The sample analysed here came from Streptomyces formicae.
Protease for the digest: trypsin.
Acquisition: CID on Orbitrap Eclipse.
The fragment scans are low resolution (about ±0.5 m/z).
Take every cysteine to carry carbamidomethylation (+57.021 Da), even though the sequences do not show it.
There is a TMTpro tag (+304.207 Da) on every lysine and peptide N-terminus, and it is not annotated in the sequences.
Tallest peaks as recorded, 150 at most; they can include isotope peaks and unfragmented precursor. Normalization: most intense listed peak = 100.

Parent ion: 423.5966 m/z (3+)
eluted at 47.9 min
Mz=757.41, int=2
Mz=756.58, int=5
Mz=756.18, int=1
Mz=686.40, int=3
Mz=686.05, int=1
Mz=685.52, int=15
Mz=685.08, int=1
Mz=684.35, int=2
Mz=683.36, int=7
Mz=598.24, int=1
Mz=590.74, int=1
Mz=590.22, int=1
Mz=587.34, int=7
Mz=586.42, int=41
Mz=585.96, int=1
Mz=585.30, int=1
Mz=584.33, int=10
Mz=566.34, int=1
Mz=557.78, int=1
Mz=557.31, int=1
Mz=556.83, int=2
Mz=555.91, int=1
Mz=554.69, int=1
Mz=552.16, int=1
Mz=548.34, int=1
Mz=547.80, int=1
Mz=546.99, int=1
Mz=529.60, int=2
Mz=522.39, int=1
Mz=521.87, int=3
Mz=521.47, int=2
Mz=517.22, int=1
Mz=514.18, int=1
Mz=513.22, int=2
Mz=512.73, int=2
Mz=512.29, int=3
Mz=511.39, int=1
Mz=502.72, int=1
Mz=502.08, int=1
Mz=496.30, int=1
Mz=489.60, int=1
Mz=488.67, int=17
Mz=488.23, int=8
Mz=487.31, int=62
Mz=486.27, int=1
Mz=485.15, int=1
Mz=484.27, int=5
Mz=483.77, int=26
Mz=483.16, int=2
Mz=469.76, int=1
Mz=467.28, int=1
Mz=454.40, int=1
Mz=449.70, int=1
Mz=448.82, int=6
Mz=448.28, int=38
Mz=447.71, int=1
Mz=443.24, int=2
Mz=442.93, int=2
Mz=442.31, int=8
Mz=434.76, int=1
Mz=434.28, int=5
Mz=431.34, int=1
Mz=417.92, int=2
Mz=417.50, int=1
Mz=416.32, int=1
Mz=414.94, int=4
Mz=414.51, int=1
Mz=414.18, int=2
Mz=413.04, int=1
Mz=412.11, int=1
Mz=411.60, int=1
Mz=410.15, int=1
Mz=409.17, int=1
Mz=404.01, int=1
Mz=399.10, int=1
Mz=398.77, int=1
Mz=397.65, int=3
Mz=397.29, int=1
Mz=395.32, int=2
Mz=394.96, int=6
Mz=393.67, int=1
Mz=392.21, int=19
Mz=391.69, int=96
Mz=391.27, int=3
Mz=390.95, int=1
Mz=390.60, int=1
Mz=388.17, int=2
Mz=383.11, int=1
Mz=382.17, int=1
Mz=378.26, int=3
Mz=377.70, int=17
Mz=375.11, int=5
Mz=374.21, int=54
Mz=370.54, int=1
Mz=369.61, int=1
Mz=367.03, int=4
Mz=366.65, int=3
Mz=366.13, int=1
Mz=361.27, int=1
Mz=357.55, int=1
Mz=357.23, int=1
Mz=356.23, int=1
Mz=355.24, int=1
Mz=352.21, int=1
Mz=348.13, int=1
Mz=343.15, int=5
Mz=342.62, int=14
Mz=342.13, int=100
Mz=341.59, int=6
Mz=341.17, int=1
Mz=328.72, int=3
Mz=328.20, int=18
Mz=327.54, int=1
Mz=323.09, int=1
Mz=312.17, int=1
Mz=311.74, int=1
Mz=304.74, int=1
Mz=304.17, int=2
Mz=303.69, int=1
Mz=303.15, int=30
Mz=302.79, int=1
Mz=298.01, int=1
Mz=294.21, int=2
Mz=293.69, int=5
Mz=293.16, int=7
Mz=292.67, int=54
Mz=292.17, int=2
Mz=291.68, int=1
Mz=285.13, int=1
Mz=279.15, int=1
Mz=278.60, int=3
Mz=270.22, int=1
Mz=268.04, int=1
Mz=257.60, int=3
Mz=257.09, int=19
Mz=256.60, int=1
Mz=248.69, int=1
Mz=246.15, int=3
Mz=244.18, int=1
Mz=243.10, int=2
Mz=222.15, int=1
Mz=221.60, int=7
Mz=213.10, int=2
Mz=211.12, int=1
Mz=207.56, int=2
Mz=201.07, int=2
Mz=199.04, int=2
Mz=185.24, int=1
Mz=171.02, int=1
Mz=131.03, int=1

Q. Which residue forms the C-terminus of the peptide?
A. Arginine (R)

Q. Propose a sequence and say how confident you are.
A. HAAVVLAGAR (0.99)

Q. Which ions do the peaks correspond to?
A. [(246.15, "y2"), (257.09, "b2++"), (292.67, "b3++"), (303.15, "y3"), (342.13, "b4++"), (374.21, "y4"), (375.11, "y4 13C"), (391.69, "b5++"), (442.31, "b1"), (448.28, "b6++"), (483.77, "b7++"), (487.31, "y5"), (488.23, "y5 13C"), (512.29, "b8++"), (584.33, "b3"), (585.30, "b3 13C"), (586.42, "y6"), (587.34, "y6 13C"), (683.36, "b4"), (684.35, "b4 13C"), (685.52, "y7"), (756.58, "y8"), (757.41, "y8 13C")]

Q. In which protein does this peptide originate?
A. Phenylalanine--tRNA ligase beta subunit (pheT, A0A291Q3X9), residues 628 to 637.

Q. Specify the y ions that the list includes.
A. y2, y3, y4, y5, y6, y7 and y8.